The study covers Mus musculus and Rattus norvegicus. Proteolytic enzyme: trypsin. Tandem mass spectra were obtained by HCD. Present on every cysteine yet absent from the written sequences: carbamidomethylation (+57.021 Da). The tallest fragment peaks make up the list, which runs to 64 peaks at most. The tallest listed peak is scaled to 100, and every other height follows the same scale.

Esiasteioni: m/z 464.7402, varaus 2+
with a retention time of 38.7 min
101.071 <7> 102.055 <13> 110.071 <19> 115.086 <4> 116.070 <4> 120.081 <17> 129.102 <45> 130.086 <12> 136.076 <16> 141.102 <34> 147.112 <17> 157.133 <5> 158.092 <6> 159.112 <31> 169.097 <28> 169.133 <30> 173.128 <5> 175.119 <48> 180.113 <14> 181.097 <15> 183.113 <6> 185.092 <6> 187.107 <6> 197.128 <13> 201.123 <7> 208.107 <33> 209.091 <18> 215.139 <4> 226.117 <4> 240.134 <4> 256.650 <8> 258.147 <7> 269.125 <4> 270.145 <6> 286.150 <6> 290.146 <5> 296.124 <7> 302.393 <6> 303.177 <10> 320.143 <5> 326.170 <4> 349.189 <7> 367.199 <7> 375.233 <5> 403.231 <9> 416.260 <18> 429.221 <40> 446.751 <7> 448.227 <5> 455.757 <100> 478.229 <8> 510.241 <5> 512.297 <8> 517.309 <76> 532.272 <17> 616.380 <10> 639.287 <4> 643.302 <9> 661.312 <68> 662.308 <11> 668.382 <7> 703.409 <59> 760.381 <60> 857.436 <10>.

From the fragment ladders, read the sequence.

For precursor m/z 464.7402 and charge 2+: neutral mass 927.466 Da.

y series read C-terminus first; origin at water plus a proton (19.018):
y1 175.119: +156.101 = R
y2 290.146: +115.027 = D
y3 403.231: +113.085 = L/I
y4 532.272: +129.041 = E
y5 661.312: +129.040 = E
y6 760.381: +99.069 = V
y7 857.436: +97.055 = P
Last y ion to MH+: 71.04 = A

Matched peptide: APVEELDR. Calculated mass: 927.466 Da. Note that the steps do not separate L from I.

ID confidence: 99%
What each peak is: {"y1": 175.119, "y2": 290.146, "y3": 403.231, "y4": 532.272, "y5": 661.312, "y6": 760.381, "y7": 857.436, "y7 2+": 429.221, "b2": 169.097, "y1-NH3": 158.092, "y5-H2O": 643.302, "a2": 141.102, "int(PVE)": 326.170, "imm. E": 102.055, "y5 isotope": 662.308}